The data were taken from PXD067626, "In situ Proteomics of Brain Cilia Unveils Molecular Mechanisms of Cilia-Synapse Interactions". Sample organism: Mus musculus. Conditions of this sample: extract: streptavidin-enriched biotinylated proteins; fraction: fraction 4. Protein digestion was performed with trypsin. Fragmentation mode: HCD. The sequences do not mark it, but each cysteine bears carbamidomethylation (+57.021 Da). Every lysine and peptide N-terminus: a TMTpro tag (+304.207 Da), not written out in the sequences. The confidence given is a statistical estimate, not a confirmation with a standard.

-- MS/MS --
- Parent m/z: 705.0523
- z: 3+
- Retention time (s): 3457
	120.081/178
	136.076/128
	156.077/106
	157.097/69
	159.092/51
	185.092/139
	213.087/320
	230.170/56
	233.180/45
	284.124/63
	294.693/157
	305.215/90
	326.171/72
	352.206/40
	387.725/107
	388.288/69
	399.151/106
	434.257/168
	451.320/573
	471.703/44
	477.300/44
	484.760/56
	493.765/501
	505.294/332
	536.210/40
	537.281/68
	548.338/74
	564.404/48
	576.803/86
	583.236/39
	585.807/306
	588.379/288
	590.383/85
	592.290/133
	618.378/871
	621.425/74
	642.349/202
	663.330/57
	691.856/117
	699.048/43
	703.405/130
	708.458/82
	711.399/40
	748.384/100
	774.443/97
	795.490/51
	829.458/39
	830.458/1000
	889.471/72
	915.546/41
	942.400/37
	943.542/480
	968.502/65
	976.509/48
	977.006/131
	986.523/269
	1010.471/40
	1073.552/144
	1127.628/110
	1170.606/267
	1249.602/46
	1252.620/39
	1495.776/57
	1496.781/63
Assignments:
* 451.32 = y1
* 588.38 = y2
* 294.69 = y2 2+
* 703.41 = y3
* 352.21 = y3 2+
* 774.44 = y4
* 387.73 = y4 2+
* 889.47 = y5
* 986.52 = y6
* 493.77 = y6 2+
* 1073.55 = y7
* 537.28 = y7 2+
* 1170.61 = y8
* 585.81 = y8 2+
* 642.35 = y9 2+
* 1495.78 = y11
* 748.38 = y11 2+
* 434.26 = b1
* 505.29 = b2
* 618.38 = b3
* 830.46 = b5
* 943.54 = b6
* 1127.63 = b8
* 484.76 = y6-H2O 2+
* 576.80 = y8-H2O 2+
* 477.30 = a2
* 590.38 = a3
* 915.55 = a6
* 699.05 = prec-H2O 3+
* 157.10 = internal-PS-CO
* 185.09 = internal-PS
* 213.09 = internal-PD
* 284.12 = internal-PDA
* 326.17 = internal-LPD
* 399.15 = internal-PDAD
* 536.21 = internal-PDADH
* 583.24 = internal-PSPDAD
* 305.22 = whole tag
* 1496.78 = y11 iso1
Possible sequences:
#1 EALPDLPSPDADHK: confident
Modifications: only the fixed ones; Chemical formula: C81[13C]14H151N19[15N]4O30; Calculated monoisotopic mass: 2112.1348 Da; Error: +0.1 ppm; Matched intensity: 81%; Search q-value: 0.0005; Protein: Centromere/kinetochore protein zw10 homolog (Zw10, O54692); Organism: Mus musculus; Precursor neutral mass: 2112.135 Da